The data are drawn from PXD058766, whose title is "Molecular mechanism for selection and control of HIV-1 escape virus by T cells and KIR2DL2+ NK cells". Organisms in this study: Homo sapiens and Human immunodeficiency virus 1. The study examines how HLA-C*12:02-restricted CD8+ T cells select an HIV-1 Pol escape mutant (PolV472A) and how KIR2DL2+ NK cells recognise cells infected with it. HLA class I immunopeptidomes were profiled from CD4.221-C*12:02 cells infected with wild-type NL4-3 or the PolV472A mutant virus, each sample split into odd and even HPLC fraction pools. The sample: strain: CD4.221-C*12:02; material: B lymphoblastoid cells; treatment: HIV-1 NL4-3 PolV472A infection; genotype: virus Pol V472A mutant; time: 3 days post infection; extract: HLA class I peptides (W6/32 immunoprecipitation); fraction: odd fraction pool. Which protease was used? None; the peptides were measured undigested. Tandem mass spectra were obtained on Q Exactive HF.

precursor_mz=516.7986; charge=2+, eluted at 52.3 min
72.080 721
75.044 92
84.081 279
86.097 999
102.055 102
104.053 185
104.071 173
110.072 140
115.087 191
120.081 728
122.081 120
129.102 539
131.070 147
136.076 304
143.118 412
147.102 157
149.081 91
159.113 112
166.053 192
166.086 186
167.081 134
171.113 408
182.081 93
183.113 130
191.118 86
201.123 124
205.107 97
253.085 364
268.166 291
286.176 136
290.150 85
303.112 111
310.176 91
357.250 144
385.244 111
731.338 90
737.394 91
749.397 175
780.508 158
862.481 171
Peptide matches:
1. VAINRLLSM[Oxidation]	confident, 99%
Modified residues: oxidation on M9 | Elemental formula: C44H81N13O13S | Mass error: +2.8 ppm | Matched intensity: 46% | Bonds covered: 4 of 8 | Protein: DNA-directed RNA polymerase III subunit RPC6 (POLR3F, Q9H1D9) | Neutral mass: 1031.583 Da | Order not shown by the fragments: V1-A2, N4-L7
Peak annotations:
72.080 721 immonium V
75.044 92 ?
84.081 279 ?
86.097 999 immonium L/I
102.055 102 y1-CH4SO
104.053 185 immonium M
104.071 173 ?
110.072 140 ?
115.087 191 ?
120.081 728 ?
122.081 120 ?
129.102 539 ?
131.070 147 ?
136.076 304 ?
143.118 412 a2
147.102 157 ?
149.081 91 ?
159.113 112 ?
166.053 192 y1
166.086 186 ?
167.081 134 ?
171.113 408 b2
182.081 93 ?
183.113 130 internal LS-H2O
191.118 86 ?
201.123 124 internal LS
205.107 97 ?
253.085 364 y2
268.166 291 ?
286.176 136 ?
290.150 85 ?
303.112 111 ?
310.176 91 ?
357.250 144 ?
385.244 111 ?
731.338 90 ?
737.394 91 ?
749.397 175 y6
780.508 158 b7
862.481 171 y7